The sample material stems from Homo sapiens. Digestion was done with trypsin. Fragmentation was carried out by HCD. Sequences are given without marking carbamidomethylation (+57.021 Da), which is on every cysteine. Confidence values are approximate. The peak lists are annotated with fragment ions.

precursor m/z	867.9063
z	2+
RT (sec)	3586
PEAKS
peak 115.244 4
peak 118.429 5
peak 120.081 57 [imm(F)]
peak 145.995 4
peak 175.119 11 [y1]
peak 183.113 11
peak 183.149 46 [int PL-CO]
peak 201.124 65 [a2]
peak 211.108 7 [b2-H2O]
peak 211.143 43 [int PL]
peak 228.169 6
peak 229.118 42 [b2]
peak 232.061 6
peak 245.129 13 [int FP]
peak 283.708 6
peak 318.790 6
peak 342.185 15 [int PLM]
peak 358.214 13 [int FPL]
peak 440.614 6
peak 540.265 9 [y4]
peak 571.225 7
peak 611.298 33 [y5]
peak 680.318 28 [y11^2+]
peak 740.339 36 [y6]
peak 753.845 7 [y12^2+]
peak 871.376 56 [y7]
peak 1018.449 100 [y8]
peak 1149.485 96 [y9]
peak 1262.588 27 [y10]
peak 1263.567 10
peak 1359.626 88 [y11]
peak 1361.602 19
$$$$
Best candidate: EVFPLMFMEAFSMR
Est. probability: 99%
Modified residues: none | Theoretical neutral mass: 1733.7979 Da | Error: +0.1 ppm